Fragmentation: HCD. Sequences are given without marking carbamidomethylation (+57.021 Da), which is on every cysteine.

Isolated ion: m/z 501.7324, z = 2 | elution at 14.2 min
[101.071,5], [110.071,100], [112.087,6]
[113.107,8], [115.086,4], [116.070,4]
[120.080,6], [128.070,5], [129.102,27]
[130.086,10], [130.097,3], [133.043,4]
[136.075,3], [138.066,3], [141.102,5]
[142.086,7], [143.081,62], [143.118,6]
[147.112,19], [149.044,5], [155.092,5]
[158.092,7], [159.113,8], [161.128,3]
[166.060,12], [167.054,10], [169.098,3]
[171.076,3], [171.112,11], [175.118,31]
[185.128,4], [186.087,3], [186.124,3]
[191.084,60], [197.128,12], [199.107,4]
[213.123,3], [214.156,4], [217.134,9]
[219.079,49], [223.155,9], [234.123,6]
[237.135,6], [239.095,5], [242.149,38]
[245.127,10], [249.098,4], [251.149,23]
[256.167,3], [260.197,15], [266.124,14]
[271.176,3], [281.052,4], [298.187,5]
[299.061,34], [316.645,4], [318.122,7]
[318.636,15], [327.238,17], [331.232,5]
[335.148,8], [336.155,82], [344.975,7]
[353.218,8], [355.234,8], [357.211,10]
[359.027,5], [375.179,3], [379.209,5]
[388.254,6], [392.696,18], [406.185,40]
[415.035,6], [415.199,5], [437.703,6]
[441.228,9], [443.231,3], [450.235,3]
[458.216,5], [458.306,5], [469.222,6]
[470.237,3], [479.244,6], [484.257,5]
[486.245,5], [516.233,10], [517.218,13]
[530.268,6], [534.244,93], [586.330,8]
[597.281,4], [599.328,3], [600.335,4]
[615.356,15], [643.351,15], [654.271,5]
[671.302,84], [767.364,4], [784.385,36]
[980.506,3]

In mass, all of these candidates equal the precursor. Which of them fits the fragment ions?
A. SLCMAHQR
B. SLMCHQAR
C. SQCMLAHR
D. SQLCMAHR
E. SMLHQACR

The answer is E. Tally of matched b and y ions: 2 for A, 4 for B, 2 for C, 2 for D and 12 for E.

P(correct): 0.99
Fragment annotation: 101.071 is Q immonium, 110.071 is H immonium, 112.087 is R-NH3 immonium, 133.043 is C(cam) immonium, 158.092 is y1-NH3, 175.118 is y1, 191.084 is a2, 219.079 is b2, 223.155 is internal LH-CO, 251.149 is internal LH, 266.124 is internal HQ, 318.122 is y2-NH3, 335.148 is y2, 336.155 is y5^2, 379.209 is internal LHQ, 392.696 is y6^2, 406.185 is y3, 441.228 is a4, 458.216 is y7^2, 469.222 is b4, 516.233 is y4-H2O, 517.218 is y4-NH3, 534.244 is y4, 597.281 is b5, 654.271 is y5-NH3, 671.302 is y5, 767.364 is y6-NH3, 784.385 is y6